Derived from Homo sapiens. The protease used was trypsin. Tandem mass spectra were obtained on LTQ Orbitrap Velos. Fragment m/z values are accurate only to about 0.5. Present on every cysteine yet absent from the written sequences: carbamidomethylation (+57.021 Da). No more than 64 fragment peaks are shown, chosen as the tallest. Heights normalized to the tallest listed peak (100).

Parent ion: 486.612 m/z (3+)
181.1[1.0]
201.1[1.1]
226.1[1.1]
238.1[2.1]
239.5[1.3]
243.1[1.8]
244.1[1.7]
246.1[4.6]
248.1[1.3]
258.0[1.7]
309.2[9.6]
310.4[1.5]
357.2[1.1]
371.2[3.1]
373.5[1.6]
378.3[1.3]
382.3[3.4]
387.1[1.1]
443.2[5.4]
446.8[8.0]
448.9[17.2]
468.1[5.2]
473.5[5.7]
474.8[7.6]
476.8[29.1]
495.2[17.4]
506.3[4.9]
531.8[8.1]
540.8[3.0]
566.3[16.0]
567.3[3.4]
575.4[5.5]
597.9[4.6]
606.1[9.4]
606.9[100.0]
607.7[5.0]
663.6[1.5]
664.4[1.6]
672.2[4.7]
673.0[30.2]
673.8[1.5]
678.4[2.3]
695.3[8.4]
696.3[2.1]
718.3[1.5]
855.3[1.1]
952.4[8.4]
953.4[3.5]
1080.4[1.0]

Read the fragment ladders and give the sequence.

The precursor, m/z 486.612 with charge state 3+, has neutral mass 1456.814 Da.

The y series goes from the C-terminus, and its starting value is water plus a proton (19.018):
y 238.1: +219.1 = an unread stretch
y 309.2: +71.1 = A
y 495.2: +186.0 = W
y 566.3: +71.1 = A
y 695.3: +129.0 = E
y 855.3: +160.0 = C(+57.02)
y 952.4: +97.1 = P
From the last y ion up to MH+: 505.4 = an unread stretch

b ions read from the N-terminal end; the starting point is a proton (1.007):
b2 246.1: +245.1 = a gap that could be M + N
b 378.3: +132.2 = an unread stretch
b 506.3: +128.0 = K/Q

From these steps alone: [245.1 Da][132.2 Da](K/Q)PCEAWA[219.1 Da].

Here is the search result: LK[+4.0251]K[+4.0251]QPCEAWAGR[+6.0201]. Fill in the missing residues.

245.1 Da is LK[+4.0251], whose residues add up to 245.204.
132.2 Da is K[+4.0251], whose residues add up to 132.120.
219.1 Da is GR[+6.0201], whose residues add up to 219.143.
Peptide mass: 1456.816 Da (calculated).

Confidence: secure
Explained peaks: y2+ = 238.1 | y3+ = 309.2 | y4+ = 495.2 | y5+ = 566.3 | y6+ = 695.3 | y7+ = 855.3 | y8+ = 952.4 | y8++ = 476.8 | y9++ = 540.8 | y10++ = 606.9 | y11++ = 673.0 | y11+++ = 448.9 | b2+ = 246.1 | b3+ = 378.3 | b4+ = 506.3 | b6++ = 382.3 | b7++ = 446.8 | y9-H2O++ = 531.8 | y10-H2O++ = 597.9 | y5+ M+1 = 567.3 | y6+ M+1 = 696.3 | y8+ M+1 = 953.4